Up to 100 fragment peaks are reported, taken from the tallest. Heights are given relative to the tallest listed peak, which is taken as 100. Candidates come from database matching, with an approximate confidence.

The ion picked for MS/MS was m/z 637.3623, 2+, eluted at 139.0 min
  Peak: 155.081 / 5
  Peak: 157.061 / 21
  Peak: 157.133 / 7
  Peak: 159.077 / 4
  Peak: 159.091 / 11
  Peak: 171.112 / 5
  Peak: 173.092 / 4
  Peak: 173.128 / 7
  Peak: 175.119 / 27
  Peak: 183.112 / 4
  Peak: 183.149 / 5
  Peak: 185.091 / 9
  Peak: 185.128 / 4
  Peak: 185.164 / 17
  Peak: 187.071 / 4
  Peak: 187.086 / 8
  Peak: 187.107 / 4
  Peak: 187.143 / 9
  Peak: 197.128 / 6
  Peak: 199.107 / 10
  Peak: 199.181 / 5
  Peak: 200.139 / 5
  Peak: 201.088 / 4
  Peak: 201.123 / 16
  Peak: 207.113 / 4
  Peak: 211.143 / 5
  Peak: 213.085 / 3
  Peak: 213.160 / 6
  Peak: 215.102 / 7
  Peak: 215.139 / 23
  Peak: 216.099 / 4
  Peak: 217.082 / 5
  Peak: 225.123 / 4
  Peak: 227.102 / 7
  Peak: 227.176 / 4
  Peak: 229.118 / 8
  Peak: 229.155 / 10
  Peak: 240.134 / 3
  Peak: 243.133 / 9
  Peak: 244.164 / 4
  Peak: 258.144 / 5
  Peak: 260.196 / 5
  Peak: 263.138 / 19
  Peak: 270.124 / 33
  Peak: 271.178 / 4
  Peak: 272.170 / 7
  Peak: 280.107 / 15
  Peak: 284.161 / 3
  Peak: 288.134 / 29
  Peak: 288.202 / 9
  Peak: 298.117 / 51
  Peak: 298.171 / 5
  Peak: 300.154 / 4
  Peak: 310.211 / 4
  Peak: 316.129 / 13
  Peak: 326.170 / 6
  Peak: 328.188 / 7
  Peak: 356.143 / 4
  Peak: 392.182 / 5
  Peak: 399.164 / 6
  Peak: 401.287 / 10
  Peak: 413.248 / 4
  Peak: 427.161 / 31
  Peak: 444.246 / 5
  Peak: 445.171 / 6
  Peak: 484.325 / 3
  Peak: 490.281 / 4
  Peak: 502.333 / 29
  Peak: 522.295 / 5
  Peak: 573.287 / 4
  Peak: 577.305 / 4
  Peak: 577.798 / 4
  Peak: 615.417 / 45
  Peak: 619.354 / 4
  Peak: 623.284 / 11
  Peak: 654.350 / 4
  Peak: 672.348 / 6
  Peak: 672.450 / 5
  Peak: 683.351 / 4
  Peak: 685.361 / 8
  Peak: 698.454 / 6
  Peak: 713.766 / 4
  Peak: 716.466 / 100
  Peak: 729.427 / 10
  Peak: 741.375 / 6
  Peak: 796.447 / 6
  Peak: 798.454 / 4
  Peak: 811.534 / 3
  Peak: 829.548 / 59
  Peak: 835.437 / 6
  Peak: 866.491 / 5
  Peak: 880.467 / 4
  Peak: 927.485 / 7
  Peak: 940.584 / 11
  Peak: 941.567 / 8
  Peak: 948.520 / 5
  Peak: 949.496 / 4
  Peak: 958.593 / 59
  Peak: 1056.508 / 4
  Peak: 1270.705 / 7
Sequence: EWELTLTLLR
Estimated probability: 99%
Elemental formula: C59H96N14O17 | Theoretical neutral mass: 1272.7078 Da | Precursor mass error: +1.8 ppm | Explained intensity: 54% | Bonds covered: 8 of 9 | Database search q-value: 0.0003 | Organism: Aquifex aeolicus | Observed mass: 1272.710 Da
Peak labels: y1 = 175.119 | y2 = 288.202 | y3 = 401.287 | y4 = 502.333 | y5 = 615.417 | y6 = 716.466 | y7 = 829.548 | y8 = 958.593 | b2 = 316.129 | b3 = 445.171 | y2-NH3 = 271.178 | y4-H2O = 484.325 | y6-H2O = 698.454 | y7-H2O = 811.534 | y8-H2O = 940.584 | y8-NH3 = 941.567 | b2-H2O = 298.117 | b3-H2O = 427.161 | a2 = 288.134 | int(LT-CO) = 187.143 | int(LT-H2O) = 197.128 | int(LL-CO) = 199.181 | int(LT) = 215.139 | int(EL-H2O) = 225.123 | int(LL) = 227.176 | int(EL) = 243.133 | W immonium = 159.091

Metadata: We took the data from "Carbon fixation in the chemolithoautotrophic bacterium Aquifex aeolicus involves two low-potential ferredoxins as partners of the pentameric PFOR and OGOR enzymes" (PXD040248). Sample organism: Aquifex aeolicus. Sample conditions: strain: VF5; material: cells; medium: SME mineral medium with thiosulfate under H2/CO2; time: late exponential phase; extract: total protein extract (5% SDS), S-Trap digestion. The digesting enzyme was trypsin. Run on Q Exactive, fragmented with HCD.